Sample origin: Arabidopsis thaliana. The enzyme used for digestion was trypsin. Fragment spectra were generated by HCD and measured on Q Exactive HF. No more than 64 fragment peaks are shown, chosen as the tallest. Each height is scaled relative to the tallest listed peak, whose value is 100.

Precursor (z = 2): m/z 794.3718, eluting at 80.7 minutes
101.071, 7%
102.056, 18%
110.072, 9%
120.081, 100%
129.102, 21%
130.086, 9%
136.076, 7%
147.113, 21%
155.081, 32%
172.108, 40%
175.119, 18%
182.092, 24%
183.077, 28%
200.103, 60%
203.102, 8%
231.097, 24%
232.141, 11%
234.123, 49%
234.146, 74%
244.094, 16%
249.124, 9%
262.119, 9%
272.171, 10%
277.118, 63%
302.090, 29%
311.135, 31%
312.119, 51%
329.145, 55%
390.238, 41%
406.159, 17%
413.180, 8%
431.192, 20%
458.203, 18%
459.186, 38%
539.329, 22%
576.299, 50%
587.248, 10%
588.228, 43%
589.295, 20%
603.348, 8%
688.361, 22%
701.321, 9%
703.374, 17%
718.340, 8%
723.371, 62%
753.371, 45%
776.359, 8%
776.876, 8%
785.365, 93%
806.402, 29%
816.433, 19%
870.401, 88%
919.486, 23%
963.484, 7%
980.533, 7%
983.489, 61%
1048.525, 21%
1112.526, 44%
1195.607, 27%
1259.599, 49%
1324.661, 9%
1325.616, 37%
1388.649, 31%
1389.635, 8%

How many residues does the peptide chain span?
A total of 14 residues.

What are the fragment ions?
y1 +K 147.113
y2 +S 234.146
y4 +GV 390.238
y6 +GE 576.299
y7 +F 723.371
y8 +M(ox) 870.401
y9 +I 983.489
y10 +E 1112.526
y11 +F 1259.599
y12 +E 1388.649
b2 +QA 200.103
b3 +E 329.145
b6 +FEI 718.340
y1-H2O 129.102
y1-NH3 130.086
y8-CH4SO 806.402
y9-CH4SO 919.486
y10-CH4SO 1048.525
y11-CH4SO 1195.607
b2-H2O 182.092
b2-NH3 183.077
b3-H2O 311.135
b3-NH3 312.119
b4-H2O 458.203
b4-NH3 459.186
b5-H2O 587.248
b5-NH3 588.228
b6-NH3 701.321
a1 101.071
a2 172.108
precursor-H2O++ 785.365
int(GEG) 244.094
int(EF-CO) 249.124
int(EF) 277.118
int(EFE) 406.159
imm(E) 102.056
imm(F) 120.081

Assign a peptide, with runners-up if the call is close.
QAEFEIM(ox)FGEGVSK, 0.99

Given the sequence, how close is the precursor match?
The deviation from the calculated m/z of 794.3716 is +0.2 ppm.

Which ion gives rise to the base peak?
m/z 120.081 = imm(F); the immonium ion of phenylalanine.

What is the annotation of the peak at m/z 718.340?
The peak at m/z 718.340 is assigned to b6, which represents the first 6 residues (QAEFEI), charge 1+.

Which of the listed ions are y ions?
y1, y2, y4, y6, y7, y8, y9, y10, y11 and y12.